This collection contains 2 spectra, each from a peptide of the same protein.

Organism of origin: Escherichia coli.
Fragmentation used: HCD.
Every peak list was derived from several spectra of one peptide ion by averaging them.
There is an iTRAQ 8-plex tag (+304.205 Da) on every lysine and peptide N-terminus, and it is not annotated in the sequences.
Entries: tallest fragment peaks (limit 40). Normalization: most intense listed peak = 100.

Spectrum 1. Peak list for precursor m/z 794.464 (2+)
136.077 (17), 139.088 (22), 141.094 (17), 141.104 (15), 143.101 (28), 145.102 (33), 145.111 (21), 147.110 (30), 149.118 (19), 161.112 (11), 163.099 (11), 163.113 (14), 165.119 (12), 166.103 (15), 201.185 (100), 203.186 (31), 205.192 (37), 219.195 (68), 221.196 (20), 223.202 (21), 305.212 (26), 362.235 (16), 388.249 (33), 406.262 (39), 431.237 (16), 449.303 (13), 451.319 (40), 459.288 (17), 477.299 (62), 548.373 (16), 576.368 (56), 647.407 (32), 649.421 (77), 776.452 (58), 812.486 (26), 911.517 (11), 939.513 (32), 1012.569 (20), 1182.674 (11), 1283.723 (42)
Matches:
#1 TAVAEYPTK - 0.99
Fragment matches: 136.08 is immonium Y, 305.21 is tag ion, 406.26 is b1, 449.30 is a2, 451.32 is y1, 459.29 is b2-H2O, 477.30 is b2, 548.37 is a3, 576.37 is b3, 647.41 is b4, 649.42 is y3, 776.45 is b5, 812.49 is y4, 911.52 is a6, 939.51 is b6, 1012.57 is y6, 1182.67 is y8

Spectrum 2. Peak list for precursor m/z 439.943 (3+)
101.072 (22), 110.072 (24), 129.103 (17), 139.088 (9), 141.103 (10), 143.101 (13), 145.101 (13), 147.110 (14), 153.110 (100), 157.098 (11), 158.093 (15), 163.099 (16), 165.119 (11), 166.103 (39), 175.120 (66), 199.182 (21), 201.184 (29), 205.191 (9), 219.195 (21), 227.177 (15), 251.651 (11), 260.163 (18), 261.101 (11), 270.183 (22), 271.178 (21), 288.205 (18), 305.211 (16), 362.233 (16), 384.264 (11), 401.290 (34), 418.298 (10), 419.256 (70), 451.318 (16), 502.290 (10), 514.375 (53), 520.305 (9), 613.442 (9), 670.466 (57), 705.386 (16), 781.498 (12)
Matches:
#1 NTQGVILIR - 0.99
Fragment matches: 101.07 is immonium Q, 129.10 is GV-CO internal, 157.10 is GV internal, 158.09 is y1-NH3, 175.12 is y1, 199.18 is IL-CO internal, 227.18 is IL internal, 270.18 is GVI internal, 271.18 is y2-NH3, 288.21 is y2, 305.21 is tag ion, 384.26 is y3-NH3, 401.29 is y3, 419.26 is b1, 502.29 is b2-H2O, 514.38 is y4, 520.31 is b2, 613.44 is y5, 670.47 is y6, 705.39 is b4, 781.50 is y7-NH3

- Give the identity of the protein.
  DNA gyrase subunit A (gyrA, P0AES4).

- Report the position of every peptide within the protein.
  TAVAEYPTK (756-764), NTQGVILIR (818-826).

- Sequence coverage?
  18 of 875 residues covered (2%).